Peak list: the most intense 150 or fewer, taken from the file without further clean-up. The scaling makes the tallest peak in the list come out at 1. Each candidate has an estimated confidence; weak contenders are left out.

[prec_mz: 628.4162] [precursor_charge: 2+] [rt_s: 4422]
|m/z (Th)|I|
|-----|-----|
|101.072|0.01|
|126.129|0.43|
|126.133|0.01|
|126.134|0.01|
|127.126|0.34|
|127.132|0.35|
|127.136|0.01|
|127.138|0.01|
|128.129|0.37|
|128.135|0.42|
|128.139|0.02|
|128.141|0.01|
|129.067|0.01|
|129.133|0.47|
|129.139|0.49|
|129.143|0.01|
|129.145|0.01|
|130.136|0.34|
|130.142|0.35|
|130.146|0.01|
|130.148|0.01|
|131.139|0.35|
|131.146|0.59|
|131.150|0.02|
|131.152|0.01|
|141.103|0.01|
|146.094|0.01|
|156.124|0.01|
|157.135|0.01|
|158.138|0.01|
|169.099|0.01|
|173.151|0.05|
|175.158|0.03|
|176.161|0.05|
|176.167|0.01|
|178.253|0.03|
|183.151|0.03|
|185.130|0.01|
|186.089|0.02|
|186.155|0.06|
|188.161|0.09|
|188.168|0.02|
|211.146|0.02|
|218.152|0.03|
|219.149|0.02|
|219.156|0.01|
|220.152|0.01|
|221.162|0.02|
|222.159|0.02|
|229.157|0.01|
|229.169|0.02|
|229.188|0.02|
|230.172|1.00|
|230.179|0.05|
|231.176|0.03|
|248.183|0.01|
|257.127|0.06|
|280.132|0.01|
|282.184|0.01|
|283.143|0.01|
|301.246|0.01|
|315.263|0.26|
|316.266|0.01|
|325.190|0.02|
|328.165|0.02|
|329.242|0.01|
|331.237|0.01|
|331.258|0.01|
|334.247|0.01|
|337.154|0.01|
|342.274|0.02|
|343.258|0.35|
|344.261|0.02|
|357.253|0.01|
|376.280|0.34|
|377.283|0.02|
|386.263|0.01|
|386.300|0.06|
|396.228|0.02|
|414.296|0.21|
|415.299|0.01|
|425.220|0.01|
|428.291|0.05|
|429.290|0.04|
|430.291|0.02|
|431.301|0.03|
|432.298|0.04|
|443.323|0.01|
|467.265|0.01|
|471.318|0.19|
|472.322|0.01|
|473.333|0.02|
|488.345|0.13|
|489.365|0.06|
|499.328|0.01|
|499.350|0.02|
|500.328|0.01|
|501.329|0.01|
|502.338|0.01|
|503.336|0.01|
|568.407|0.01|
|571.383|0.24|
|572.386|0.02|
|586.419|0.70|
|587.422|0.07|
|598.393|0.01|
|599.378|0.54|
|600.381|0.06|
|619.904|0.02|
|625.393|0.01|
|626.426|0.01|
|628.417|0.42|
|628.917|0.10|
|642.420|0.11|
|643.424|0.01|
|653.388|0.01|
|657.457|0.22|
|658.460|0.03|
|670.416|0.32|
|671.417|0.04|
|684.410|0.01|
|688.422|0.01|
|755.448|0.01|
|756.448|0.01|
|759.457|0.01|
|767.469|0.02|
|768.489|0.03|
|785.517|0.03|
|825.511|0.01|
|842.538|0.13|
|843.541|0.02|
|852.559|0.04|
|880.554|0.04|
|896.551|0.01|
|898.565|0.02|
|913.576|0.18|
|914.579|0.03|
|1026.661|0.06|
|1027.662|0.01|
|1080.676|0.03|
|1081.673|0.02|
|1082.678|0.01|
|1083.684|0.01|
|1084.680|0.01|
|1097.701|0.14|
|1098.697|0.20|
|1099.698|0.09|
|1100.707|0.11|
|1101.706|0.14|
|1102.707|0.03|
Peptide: [TMT6plex]-LAGQAPLK[TMT6plex]
Conf.: high
Next best: nothing close
Calculated mass: 1254.8066 Da; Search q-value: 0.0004; Order not shown by the fragments: none
Annotated peaks:
ion	m/z
tag ion	230.172
y3+	586.419
reporter ion	131.146
b4+	599.378
reporter ion	129.139
reporter ion	129.133
reporter ion	126.129
reporter ion	128.135
p++	628.417
reporter ion	128.129
reporter ion	127.132
b1+	343.258
reporter ion	130.142
reporter ion	131.139
y1+	376.280
reporter ion	127.126
reporter ion	130.136
b5+	670.416
a1+	315.263
a4+	571.383
y4+	657.457
b2+	414.296
b3+	471.318
y7+	913.576
y6+	842.538
a5+	642.420
p++ 13C	628.917
y3+ 13C	587.422
int. AGQ	257.127
y2+	489.365
a2+	386.300
b4+ 13C	600.381
b7+	880.554
a7+	852.559
b5+ 13C	671.417
y7+ 13C	914.579
y4+ 13C	658.460
tag ion 13C	231.176
int. PL-CO	183.151
y5+	785.517
y5-NH3+	768.489
b6+	767.469
int. GQ	186.089
y1+ 13C	377.283
y6+ 13C	843.541
int. AGQA	328.165
a4+ 13C	572.386
reporter ion	131.150
p-NH3++	619.904
b1+ 13C	344.261
int. PL	211.146
reporter ion	128.139
reporter ion	129.143
reporter ion	131.152
int. AP	169.099
Imm-Q	101.072
b3+ 13C	472.322
a5+ 13C	643.424
reporter ion	129.145
reporter ion	126.133
reporter ion	128.141
a3+	443.323
y3-H2O+	568.407
reporter ion	130.146
a1+ 13C	316.266
y6-NH3+	825.511
reporter ion	127.136
b2+ 13C	415.299
int. AG	129.067
reporter ion	127.138
reporter ion	130.148
y7-NH3+	896.551
reporter ion	126.134
b5-NH3+	653.388
int. APL	282.184
int. AP-CO	141.103

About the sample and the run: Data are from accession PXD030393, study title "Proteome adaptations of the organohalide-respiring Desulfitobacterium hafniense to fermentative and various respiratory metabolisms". The sample was prepared from Desulfitobacterium hafniense DCB-2. Experimental condition: strain: DCB-2; material: cells; extract: OFF-Gel peptide fraction; fraction: 12. The digest was prepared with trypsin. Setup: Orbitrap Fusion Lumos, HCD.